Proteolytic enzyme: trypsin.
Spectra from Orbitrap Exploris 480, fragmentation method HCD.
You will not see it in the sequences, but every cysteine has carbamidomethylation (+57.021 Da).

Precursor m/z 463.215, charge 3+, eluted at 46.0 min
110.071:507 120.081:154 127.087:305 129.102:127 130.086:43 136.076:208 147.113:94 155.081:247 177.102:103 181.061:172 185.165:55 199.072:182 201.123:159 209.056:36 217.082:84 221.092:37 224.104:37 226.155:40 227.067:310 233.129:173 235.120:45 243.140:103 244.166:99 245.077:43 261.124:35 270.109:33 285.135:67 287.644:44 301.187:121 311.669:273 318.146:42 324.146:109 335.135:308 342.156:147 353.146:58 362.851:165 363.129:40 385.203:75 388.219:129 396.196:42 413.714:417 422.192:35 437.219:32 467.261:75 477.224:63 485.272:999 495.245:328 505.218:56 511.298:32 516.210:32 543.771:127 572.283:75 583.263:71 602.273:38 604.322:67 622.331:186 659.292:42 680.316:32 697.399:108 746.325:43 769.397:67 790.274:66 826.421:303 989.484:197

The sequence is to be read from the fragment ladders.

The neutral mass calculated from the precursor m/z 463.215 and charge 3+ is 1386.623 Da.

We read the y series from the C-terminus, starting from water plus a proton (19.018):
y1 147.113: +128.095 = K
y2 244.166: +97.053 = P
y3 301.187: +57.021 = G
y4 388.219: +87.032 = S
y5 485.272: +97.053 = P
y6 622.331: +137.059 = H
y7 769.397: +147.066 = F
y8 826.421: +57.024 = G
y9 989.484: +163.063 = Y
Subtract the last y ion from the whole peptide (MH+): 398.15 = an open gap

The steps fix <398.15>YGFHPSGPK, where a mass stands for residues that they leave open.

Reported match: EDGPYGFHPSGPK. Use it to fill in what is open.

398.15 = EDGP (calculated 398.144)
Calculated mass 1386.620 Da; observed 1386.623 Da.

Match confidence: very strong
Peak labels:
110.071 imm. H
120.081 imm. F
127.087 int GP-CO
129.102 y1-H2O
130.086 y1-NH3
136.076 imm. Y
147.113 y1
155.081 int GP
217.082 a2
221.092 int YG
226.155 y2-H2O
227.067 b2-H2O
233.129 int PY-CO
235.120 int HP
243.140 y5++
244.166 y2
245.077 b2
261.124 int PY
270.109 int DGP
285.135 int FH
301.187 y3
311.669 y6++
318.146 int GPY
342.156 int GFH
362.851 y10+++
385.203 y7++
388.219 y4
413.714 y8++
467.261 y5-H2O
485.272 y5
495.245 y9++
505.218 int YGFH
543.771 y10++
572.283 y11++
602.273 int PYGFH
604.322 y6-H2O
622.331 y6
769.397 y7
826.421 y8
989.484 y9